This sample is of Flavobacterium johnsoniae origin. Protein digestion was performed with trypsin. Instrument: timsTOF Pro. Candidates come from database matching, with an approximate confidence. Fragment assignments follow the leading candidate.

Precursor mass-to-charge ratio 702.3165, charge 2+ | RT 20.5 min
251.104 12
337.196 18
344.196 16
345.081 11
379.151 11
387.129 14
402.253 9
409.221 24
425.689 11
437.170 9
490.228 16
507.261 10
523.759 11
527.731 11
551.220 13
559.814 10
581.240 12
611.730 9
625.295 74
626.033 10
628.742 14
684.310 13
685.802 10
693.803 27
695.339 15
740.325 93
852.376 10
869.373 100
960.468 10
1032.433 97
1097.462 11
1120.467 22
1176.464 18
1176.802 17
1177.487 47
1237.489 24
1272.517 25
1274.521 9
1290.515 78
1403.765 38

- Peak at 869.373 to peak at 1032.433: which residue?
  Measured gap 163.060 versus residue mass 163.063: a match to tyrosine (Y).

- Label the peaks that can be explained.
  409.221 y3 +SFR
625.295 y5 +SE
740.325 y6 +N(+0.98)
869.373 y7 +E
1032.433 y8 +Y
1290.515 y11 +NGS
1272.517 y11-H2O
693.803 precursor-NH3^2
251.104 internal SY
437.170 internal GSYE

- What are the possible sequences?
  INGSYEN(+0.98)SESFR
How sure: 0.90